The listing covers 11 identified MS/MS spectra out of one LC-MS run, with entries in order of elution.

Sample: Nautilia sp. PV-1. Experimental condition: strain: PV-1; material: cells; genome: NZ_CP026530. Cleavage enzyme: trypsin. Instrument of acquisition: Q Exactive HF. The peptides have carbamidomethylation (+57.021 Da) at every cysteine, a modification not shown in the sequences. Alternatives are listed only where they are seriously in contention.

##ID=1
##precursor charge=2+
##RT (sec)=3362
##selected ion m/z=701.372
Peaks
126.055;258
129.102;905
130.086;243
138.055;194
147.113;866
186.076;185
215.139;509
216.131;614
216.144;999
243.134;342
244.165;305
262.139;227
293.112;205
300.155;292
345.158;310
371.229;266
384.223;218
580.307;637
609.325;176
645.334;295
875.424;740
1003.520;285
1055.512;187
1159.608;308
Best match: IEGVKHEFDSLK
Match confidence: confident
Peaks accounted for:
129.102 y1-18
130.086 y1-17
147.113 y1
215.139 a2
243.134 b2
300.155 b3
580.307 y10(2+)
609.325 y5
875.424 y7
1003.520 y8
1055.512 b9
1159.608 y10

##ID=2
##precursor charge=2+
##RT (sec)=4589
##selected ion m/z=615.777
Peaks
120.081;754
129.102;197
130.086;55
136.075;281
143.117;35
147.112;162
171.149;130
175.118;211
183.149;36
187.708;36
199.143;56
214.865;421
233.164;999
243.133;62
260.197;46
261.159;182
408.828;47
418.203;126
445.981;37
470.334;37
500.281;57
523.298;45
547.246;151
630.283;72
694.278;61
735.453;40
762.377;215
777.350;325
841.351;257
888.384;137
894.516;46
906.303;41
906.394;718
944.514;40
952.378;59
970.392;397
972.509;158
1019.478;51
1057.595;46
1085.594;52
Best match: FIEFM(+15.99)ENER
Match confidence: confident
Peaks accounted for:
120.081 immonium F
175.118 y1
233.164 a2
243.133 int IE
261.159 b2
418.203 y3
547.246 y4
630.283 y5-64
694.278 y5
777.350 y6-64
841.351 y6
906.394 y7-64
952.378 y7-18
970.392 y7
1019.478 y8-64

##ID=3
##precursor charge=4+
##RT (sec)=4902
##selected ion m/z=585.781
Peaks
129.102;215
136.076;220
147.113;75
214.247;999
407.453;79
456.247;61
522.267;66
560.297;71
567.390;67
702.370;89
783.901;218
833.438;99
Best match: GGDMDAQVYGNLTDKEEKLEK
Match confidence: probable
Peaks accounted for:
129.102 y1-18
136.076 immonium Y
147.113 y1
560.297 y9(2+)
702.370 y12(2+)
783.901 y13(2+)
833.438 y14(2+)

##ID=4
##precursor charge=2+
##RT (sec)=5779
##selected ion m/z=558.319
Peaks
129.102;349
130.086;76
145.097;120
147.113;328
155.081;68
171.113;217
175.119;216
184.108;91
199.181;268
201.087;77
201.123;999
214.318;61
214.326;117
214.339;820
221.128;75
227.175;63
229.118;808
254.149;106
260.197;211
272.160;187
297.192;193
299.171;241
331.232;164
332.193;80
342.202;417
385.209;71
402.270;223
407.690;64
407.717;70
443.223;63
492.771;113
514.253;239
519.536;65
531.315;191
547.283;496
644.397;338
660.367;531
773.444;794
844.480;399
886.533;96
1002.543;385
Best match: LGTAEIEAAIK
Match confidence: confident
Peaks accounted for:
129.102 y1-18
130.086 y1-17
147.113 y1
171.113 b2
254.149 b3-18
260.197 y2
272.160 b3
331.232 y3
385.209 int IEAA
402.270 y4
492.771 y10-18(2+)
531.315 y5
644.397 y6
773.444 y7
844.480 y8
1002.543 y10
Likely interfering peptide: DILLISQNAK, charge 2, m/z 557.83; its peaks: b2 229.118, y3 332.193, b3 342.202, y5 547.283, y6 660.367, y8 886.533

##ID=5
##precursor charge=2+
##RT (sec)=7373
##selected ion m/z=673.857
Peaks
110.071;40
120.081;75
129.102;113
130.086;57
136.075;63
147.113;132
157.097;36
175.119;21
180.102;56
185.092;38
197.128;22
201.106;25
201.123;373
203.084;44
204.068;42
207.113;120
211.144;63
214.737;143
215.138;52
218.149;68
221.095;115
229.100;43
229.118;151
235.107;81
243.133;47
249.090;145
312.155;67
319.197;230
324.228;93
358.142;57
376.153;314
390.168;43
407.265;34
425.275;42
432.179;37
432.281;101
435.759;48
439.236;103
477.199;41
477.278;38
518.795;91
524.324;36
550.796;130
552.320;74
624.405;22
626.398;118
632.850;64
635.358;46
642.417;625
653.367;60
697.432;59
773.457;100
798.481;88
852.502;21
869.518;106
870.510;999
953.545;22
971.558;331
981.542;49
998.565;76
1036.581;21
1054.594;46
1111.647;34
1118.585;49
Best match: DLM(+15.99)TPMPLITAK
Match confidence: confident
Peaks accounted for:
129.102 y1-18
130.086 y1-17
147.113 y1
197.128 int IT-18
201.106 int PM-28
201.123 a2
211.144 int PL
215.138 int IT
218.149 y2
221.095 int M(+15.99)T-28
229.100 int PM
229.118 b2
249.090 int M(+15.99)T
312.155 b3-64
319.197 y3
324.228 int PLI
358.142 b3-18
376.153 b3
425.275 int PLIT
432.281 y4
435.759 y8(2+)
439.236 int PMPL
477.199 b4
477.278 y9-18(2+)
550.796 y10-18(2+)
552.320 int PMPLI
624.405 y6-18
642.417 y6
653.367 int PMPLIT
773.457 y7
852.502 y8-18
870.510 y8
953.545 y9-18
971.558 y9
1054.594 y10-64
1118.585 y10

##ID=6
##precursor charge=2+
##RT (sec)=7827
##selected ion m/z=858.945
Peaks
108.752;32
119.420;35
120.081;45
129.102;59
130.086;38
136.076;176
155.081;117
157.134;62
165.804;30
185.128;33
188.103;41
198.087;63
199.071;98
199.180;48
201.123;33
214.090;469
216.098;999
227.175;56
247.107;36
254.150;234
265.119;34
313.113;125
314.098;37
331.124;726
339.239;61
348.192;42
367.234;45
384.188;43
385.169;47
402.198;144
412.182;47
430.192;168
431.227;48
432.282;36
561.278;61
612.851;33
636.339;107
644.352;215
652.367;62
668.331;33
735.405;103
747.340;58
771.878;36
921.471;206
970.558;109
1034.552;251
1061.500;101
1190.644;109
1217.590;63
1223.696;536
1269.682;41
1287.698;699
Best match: NTDVPGVIGEVGM(+15.99)TLAK
Match confidence: confident
Peaks accounted for:
129.102 y1-18
130.086 y1-17
155.081 int PG
157.134 int LA-28
185.128 int LA
188.103 a2
198.087 b2-18
199.071 b2-17
201.123 y2-17
216.098 b2
254.150 int VPG
313.113 b3-18
314.098 b3-17
331.124 b3
367.234 int PGVI
402.198 a4
412.182 b4-18
430.192 b4
432.282 y4
636.339 y6
644.352 y13(2+)
735.405 y7
921.471 y9
970.558 y10-64
1034.552 y10
1190.644 y12
1223.696 y13-64
1269.682 y13-18
1287.698 y13

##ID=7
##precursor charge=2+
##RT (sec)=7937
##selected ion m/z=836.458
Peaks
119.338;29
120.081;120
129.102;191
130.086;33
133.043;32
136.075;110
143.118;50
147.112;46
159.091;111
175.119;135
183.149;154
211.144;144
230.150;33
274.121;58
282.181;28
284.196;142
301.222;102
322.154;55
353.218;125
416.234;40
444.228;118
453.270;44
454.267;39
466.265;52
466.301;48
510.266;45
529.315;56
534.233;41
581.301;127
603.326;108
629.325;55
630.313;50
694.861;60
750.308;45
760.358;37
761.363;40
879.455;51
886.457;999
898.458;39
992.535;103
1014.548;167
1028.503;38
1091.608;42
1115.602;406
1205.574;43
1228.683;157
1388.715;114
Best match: GLLCITKPWPSMIR
Match confidence: confident
Peaks accounted for:
133.043 immonium C(cam)
143.118 a2
159.091 immonium W
175.119 y1
230.150 int TK
274.121 int LC
284.196 b3
416.234 a4
444.228 b4
603.326 y5
694.861 y11(2+)
886.457 y7
1014.548 y8
1115.602 y9
1228.683 y10
1388.715 y11

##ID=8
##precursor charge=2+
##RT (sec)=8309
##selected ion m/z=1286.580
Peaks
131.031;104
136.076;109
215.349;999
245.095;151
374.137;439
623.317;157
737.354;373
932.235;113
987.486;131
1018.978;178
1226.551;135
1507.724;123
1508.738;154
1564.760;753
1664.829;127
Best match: YNEEPM(+15.99)EVGPLACMVVNYAAGNK
Match confidence: probable
Peaks accounted for:
136.076 immonium Y
245.095 int PM(+15.99)
374.137 int EPM(+15.99)
623.317 y6
737.354 y7
1018.978 y19(2+)
1226.551 y11
1507.724 y14
1508.738 y14 isotope
1564.760 y15

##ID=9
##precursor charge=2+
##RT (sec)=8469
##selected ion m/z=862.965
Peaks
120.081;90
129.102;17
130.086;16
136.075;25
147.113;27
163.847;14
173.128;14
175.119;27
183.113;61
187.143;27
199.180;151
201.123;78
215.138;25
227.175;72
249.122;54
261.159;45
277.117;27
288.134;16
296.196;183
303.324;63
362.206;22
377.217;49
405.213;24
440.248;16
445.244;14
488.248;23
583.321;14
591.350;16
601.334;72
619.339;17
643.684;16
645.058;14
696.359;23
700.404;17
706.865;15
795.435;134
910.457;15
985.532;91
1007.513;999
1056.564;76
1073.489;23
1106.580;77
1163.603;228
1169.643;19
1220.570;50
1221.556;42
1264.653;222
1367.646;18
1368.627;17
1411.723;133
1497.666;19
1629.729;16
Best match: VTIFTGVPDVYSALSR
Match confidence: confident
Peaks accounted for:
120.081 immonium F
136.075 immonium Y
173.128 a2
175.119 y1
183.113 b2-18
187.143 int TI-28
201.123 b2
215.138 int TI
249.122 int FT
261.159 int IF
296.196 b3-18
362.206 int TIF
405.213 int FTGV
591.350 a6
601.334 b6-18
619.339 b6
696.359 y6
700.404 b7-18
795.435 y7
910.457 y8
1007.513 y9
1106.580 y10
1163.603 y11
1264.653 y12
1411.723 y13

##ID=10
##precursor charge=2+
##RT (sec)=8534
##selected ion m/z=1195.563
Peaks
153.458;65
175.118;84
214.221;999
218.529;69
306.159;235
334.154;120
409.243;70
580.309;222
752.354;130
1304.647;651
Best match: WFINYNTM(+15.99)PENVLGDYELR
Match confidence: probable
Peaks accounted for:
175.118 y1
306.159 a2
334.154 b2
580.309 y4
752.354 y6
1304.647 y11

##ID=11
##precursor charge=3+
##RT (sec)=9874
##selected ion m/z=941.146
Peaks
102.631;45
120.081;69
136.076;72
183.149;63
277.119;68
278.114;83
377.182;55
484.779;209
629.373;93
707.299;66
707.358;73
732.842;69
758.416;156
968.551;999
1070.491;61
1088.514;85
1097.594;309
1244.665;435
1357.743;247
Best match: TSQSVELDEVYNVLFEPIENLNLR
Match confidence: probable
Peaks accounted for:
120.081 immonium F
136.076 immonium Y
277.119 int FE
278.114 int YN
377.182 int VYN
484.779 y8(2+)
629.373 y5
758.416 y6
968.551 y8
1070.491 b10-18
1088.514 b10
1097.594 y9
1244.665 y10
1357.743 y11